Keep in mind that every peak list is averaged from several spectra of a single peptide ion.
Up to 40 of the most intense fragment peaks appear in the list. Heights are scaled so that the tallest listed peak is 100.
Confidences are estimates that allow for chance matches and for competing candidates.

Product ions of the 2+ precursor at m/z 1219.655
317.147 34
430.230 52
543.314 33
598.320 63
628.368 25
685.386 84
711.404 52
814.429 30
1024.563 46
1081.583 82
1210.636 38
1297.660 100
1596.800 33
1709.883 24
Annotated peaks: 628.368 -> y_6 | 685.386 -> y_7 +G | 814.429 -> y_8 +E | 1024.563 -> y_10 +PI | 1081.583 -> y_11 +G | 1210.636 -> y_12 +E | 1297.660 -> y_13 +S | 1596.800 -> y_16 +DAI | 1709.883 -> y_17 +I | 317.147 -> b_3 +STQ | 430.230 -> b_4 +L | 543.314 -> b_5 +L | 711.404 -> b_7-18
Rank 1: STQLLSVIDAISEGPIEGPVDGLK
Conf.: near certain, 99%
Cleavages seen: 12 of 23

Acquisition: The biological material was derived from Escherichia coli. MS2 fragmentation method: HCD.